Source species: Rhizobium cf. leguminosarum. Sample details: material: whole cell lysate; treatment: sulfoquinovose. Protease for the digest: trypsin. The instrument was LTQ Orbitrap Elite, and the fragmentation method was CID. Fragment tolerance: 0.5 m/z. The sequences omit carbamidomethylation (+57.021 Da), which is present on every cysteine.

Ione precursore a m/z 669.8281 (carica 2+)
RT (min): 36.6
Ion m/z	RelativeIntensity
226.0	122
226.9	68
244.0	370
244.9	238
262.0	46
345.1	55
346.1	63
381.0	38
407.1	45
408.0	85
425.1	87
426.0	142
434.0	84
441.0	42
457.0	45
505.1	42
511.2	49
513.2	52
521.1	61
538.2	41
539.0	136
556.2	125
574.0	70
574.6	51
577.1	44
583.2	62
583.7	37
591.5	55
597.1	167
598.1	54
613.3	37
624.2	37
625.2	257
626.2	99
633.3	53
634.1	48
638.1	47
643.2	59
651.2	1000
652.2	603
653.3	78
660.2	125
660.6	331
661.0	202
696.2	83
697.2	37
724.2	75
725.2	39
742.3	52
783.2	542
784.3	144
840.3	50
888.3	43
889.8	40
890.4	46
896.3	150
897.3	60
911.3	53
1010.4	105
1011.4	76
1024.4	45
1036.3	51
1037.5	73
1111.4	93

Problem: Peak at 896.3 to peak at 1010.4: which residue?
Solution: Subtraction gives 114.1, which matches the residue mass of asparagine (N) (114.0).

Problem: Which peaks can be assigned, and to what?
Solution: {"y2-18": 244.0, "y2": 262.0, "b5-18": 425.1, "b5-17": 426.0, "y4": 434.0, "b6-18": 538.2, "b6-17": 539.0, "b6": 556.2, "y5": 597.1, "y5 iso1": 598.1, "b7-18": 625.2, "b7": 643.2, "p-18^2": 660.6, "y6": 696.2, "y6 iso1": 697.2, "b8-18": 724.2, "b8": 742.3, "y7": 783.2, "y7 iso1": 784.3, "b9-17": 888.3, "y8": 896.3, "y8 iso1": 897.3, "y9": 1010.4, "y9 iso1": 1011.4, "y10": 1111.4}

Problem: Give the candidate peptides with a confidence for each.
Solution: VGATNISVYGDDK, very strong

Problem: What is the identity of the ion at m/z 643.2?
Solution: m/z 643.2 is due to b7, that is, the first 7 residues (VGATNIS), charge 1+.